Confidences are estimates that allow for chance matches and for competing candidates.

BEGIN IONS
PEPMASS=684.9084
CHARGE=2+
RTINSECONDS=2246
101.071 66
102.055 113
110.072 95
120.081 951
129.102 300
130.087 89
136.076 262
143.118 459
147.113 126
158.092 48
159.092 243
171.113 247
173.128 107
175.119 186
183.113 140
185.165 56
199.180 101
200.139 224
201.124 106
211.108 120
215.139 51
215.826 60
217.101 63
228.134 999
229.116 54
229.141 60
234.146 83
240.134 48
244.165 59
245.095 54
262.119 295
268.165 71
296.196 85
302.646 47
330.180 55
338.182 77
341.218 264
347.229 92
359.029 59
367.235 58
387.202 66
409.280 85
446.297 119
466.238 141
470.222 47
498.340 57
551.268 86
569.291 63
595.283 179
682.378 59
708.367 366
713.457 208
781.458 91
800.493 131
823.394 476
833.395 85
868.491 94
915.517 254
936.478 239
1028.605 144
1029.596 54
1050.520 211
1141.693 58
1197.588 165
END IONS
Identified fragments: y1-H2O = 129.102, y1-NH3 = 130.087, y1 = 147.113, a2 = 200.139, b2-NH3 = 211.108, b2 = 228.134, y2 = 234.146, PGI internal = 268.165, b3 = 341.218, y3 = 347.229, PGIV internal = 367.235, y4 = 446.297, y7 = 713.457, y8 = 800.493, y9 = 915.517, y10 = 1028.605, y11 = 1141.693
Peptide call: INLIDSPGIVLSK (0.99)
Modifications: none
Elemental formula: C62H109N15O19
Theoretical neutral mass: 1367.8024 Da
Mass error: -0.1 ppm
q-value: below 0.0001
Probable second peptide in the scan: AVFNLDLEQYR/2 at m/z 684.35, with b2 = 171.113, y1 = 175.119, y2 = 338.182, y3 = 466.238, y4 = 595.283, y5 = 708.367, y6 = 823.394, y7 = 936.478, y8 = 1050.520, y9 = 1197.588

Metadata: Sample source (organism): Echinococcus multilocularis. Experimental condition: material: metacestode vesicle tissue; method: nanoLC C18, Q Exactive, data-dependent label-free. Proteolytic enzyme: trypsin. Which fragmentation method? HCD.